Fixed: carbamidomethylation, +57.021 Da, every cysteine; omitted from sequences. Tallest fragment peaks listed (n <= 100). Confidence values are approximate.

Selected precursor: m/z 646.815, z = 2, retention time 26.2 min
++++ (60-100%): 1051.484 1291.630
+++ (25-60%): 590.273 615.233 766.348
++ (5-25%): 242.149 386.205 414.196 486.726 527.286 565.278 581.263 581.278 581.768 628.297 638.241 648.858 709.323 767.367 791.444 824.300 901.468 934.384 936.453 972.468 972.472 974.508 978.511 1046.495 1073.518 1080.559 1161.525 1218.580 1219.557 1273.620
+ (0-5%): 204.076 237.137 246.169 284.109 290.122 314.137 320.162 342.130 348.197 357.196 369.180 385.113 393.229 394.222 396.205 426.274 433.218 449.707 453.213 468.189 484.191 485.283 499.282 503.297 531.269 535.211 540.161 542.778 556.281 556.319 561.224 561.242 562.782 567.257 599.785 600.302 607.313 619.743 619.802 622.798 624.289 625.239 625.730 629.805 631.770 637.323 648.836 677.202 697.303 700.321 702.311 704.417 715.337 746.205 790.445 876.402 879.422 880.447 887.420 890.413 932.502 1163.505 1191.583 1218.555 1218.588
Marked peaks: 393.229 y3 +FAR | 565.278 y5 +GD | 709.323 y7 +GS | 766.348 y8 +G | 879.422 y9 +I | 936.453 y10 +G | 1051.484 y11 +N[Deamidated] | 590.273 y12 2+ +Q | 242.149 b2 +IQ | 414.196 b4 +N[Deamidated]G | 527.286 b5 +I | 1161.525 y12-H2O | 581.263 y12-H2O 2+ | 581.768 y12-NH3 2+ | 624.289 b7-NH3 | 767.367 b9-H2O | 386.205 a4
Putative IDs:
1. IQN[Deamidated]GIGGSGDFAR (secure, 99%)
Modified residues: deamidation on N3
Theoretical neutral mass: 1291.6157 Da
Matched intensity: 33%
Bonds covered: 8 of 12

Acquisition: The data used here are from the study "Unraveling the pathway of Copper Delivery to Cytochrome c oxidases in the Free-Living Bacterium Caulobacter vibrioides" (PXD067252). Sample source (organism): Caulobacter vibrioides NA1000. Sample conditions: strain: NA1000; material: whole cells. Proteins were subjected to digestion with trypsin. Acquisition instrument: timsTOF Pro.